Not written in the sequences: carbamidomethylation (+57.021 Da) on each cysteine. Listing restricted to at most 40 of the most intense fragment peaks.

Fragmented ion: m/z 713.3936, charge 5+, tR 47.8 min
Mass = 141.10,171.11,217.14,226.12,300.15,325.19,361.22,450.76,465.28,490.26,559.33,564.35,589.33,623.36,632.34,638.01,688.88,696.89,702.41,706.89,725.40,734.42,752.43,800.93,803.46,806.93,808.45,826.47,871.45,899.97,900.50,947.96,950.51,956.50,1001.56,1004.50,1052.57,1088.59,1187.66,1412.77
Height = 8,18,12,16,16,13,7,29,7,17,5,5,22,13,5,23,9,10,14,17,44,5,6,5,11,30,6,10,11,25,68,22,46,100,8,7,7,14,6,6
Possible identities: {"LGEYGFQNALIVRYTRK(+42.01)VPQVSTPTLVEVSR": "90%"}
Formula: C161H260N44O47
Precursor mass error: +0.2 ppm
Explained intensity: 28%
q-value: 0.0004
Precursor neutral mass: 3561.932 Da
Order taken from the database: L1-G2, Y4-V18, P19-Q20, V29-R31
Peak labels: 361.22 (y3); 490.26 (y4); 589.33 (y5); 702.41 (y6); 803.46 (y7); 450.76 (y8++); 1001.56 (y9); 1088.59 (y10); 1187.66 (y11); 1412.77 (y13); 706.89 (y13++); 171.11 (b2); 300.15 (b3); 325.19 (int(VPQ))

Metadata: Recorded for this sample: organism: Mycobacterium smegmatis; material: cell lysate immunoprecipitate; treatment: anti-FLAG pull-down; time: 12 h growth. Digestion enzyme: trypsin. Peptides were fragmented with HCD and the spectra were recorded on orbitrap.